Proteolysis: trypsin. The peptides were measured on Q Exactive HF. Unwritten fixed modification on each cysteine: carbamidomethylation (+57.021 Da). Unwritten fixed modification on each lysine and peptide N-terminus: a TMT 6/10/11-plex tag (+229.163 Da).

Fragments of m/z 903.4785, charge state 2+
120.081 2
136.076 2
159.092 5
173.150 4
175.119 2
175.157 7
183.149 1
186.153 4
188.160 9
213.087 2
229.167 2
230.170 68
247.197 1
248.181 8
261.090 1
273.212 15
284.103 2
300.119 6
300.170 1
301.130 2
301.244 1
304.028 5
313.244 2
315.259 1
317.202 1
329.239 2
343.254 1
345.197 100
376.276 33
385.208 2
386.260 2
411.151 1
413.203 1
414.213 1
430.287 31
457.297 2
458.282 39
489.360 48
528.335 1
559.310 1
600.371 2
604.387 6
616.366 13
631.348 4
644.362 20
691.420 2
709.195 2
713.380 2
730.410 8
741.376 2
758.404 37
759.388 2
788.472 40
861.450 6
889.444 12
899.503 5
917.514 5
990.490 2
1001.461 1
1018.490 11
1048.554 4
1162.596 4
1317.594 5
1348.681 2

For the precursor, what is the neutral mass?
1804.942 Da [(m/z − 1.00728) × 2].

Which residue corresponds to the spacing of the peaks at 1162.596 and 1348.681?
Between the peaks lies a gap of 186.085, matching tryptophan (W), for which the residue mass is 186.079.

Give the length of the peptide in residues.
Length: 11 residues.

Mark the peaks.
376.276  y1 +K
489.360  y2 +L
604.387  y3 +D
691.420  y4 +S
788.472  y5 +P
917.514  y6 +E
1048.554  y7 +M
1162.596  y8 +N
1348.681  y9 +W
345.197  b1 +D
458.282  b2 +I
644.362  b3 +W
758.404  b4 +N
889.444  b5 +M
1018.490  b6 +E
1317.594  b9 +PSD
899.503  y6-18
741.376  b4-17
1001.461  b6-17
317.202  a1
430.287  a2
616.366  a3
730.410  a4
861.450  a5
990.490  a6
261.090  internal-ME
300.119  internal-PSD
300.170  internal-IW
301.130  internal-WN
413.203  internal-PSDL
414.213  internal-IWN
159.092  W immonium
230.170  intact tag

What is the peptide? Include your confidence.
{"DIWNMEPSDLK": "99%"}

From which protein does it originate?
Glycogen phosphorylase, liver form (Pygl, Q9ET01), residues 824 to 834.

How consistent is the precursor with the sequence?
The calculated m/z is 903.4790, so the error is -0.6 ppm.

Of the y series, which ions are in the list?
y1, y2, y3, y4, y5, y6, y7, y8 and y9.

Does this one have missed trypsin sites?
Count: 0.